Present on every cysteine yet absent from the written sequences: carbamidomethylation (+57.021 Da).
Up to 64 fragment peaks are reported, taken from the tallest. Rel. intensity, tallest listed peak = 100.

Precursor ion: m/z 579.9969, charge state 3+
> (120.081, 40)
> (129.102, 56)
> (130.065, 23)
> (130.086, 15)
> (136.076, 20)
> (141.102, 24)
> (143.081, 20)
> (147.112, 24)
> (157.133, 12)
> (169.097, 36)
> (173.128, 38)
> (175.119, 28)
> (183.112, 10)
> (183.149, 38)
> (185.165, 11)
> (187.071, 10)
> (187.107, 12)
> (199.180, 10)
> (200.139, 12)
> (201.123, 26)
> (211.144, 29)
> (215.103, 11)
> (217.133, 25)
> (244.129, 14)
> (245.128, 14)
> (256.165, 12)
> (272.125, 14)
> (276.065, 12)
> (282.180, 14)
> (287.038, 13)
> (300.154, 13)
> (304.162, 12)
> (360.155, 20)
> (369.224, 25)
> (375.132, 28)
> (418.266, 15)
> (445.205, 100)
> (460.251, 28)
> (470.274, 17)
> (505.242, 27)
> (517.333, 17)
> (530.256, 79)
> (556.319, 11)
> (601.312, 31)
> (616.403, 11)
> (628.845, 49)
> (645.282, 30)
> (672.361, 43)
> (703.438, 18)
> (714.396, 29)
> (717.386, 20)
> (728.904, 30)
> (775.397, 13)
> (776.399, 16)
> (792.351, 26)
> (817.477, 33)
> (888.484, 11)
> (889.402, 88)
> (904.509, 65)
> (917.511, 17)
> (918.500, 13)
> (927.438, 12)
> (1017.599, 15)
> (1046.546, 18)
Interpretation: APILSPIETVEKPTSR
Conf.: confident
Mods: none | Calculated monoisotopic mass: 1736.9672 Da | Error: +0.9 ppm | Matched intensity: 24% | Backbone bonds with an ion: 10 of 15 | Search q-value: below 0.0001 | Source protein: FAM21/CAPZIP domain-containing protein (A0A7M7T679) | Residues: 1372-1387 | Taxon: Nasonia vitripennis
Explained peaks:
> (120.081, 40) (unassigned)
> (129.102, 56) (unassigned)
> (130.065, 23) (unassigned)
> (130.086, 15) (unassigned)
> (136.076, 20) (unassigned)
> (141.102, 24) (a(2))
> (143.081, 20) (unassigned)
> (147.112, 24) (unassigned)
> (157.133, 12) (unassigned)
> (169.097, 36) (b(2))
> (173.128, 38) (unassigned)
> (175.119, 28) (y(1))
> (183.112, 10) (unassigned)
> (183.149, 38) (unassigned)
> (185.165, 11) (unassigned)
> (187.071, 10) (unassigned)
> (187.107, 12) (unassigned)
> (199.180, 10) (unassigned)
> (200.139, 12) (unassigned)
> (201.123, 26) (unassigned)
> (211.144, 29) (unassigned)
> (215.103, 11) (unassigned)
> (217.133, 25) (unassigned)
> (244.129, 14) (unassigned)
> (245.128, 14) (unassigned)
> (256.165, 12) (unassigned)
> (272.125, 14) (unassigned)
> (276.065, 12) (unassigned)
> (282.180, 14) (b(3))
> (287.038, 13) (unassigned)
> (300.154, 13) (unassigned)
> (304.162, 12) (unassigned)
> (360.155, 20) (unassigned)
> (369.224, 25) (unassigned)
> (375.132, 28) (unassigned)
> (418.266, 15) (unassigned)
> (445.205, 100) (unassigned)
> (460.251, 28) (y(4))
> (470.274, 17) (unassigned)
> (505.242, 27) (unassigned)
> (517.333, 17) (unassigned)
> (530.256, 79) (unassigned)
> (556.319, 11) (y(15)^3)
> (601.312, 31) (unassigned)
> (616.403, 11) (unassigned)
> (628.845, 49) (y(11)^2)
> (645.282, 30) (unassigned)
> (672.361, 43) (y(12)^2)
> (703.438, 18) (unassigned)
> (714.396, 29) (unassigned)
> (717.386, 20) (y(6))
> (728.904, 30) (y(13)^2)
> (775.397, 13) (unassigned)
> (776.399, 16) (unassigned)
> (792.351, 26) (unassigned)
> (817.477, 33) (unassigned)
> (888.484, 11) (unassigned)
> (889.402, 88) (unassigned)
> (904.509, 65) (b(9)-H2O)
> (917.511, 17) (y(8))
> (918.500, 13) (unassigned)
> (927.438, 12) (unassigned)
> (1017.599, 15) (unassigned)
> (1046.546, 18) (y(9))
Another precursor seems to contribute: AALSNSVVSALK [z=2] - b(2) 143.081, y(1) 147.112, b(3) 256.165, y(4) 418.266, y(5) 517.333, y(6) 616.403, y(7) 703.438, y(8) 817.477, y(10) 1017.599

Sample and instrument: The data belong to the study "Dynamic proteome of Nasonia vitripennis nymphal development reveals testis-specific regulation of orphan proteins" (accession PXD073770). Derived from Nasonia vitripennis. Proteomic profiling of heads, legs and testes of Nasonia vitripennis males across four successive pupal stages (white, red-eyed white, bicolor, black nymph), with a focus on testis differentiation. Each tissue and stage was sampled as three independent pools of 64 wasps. The protease here was trypsin. The experiment used Q Exactive HF as its mass spectrometer.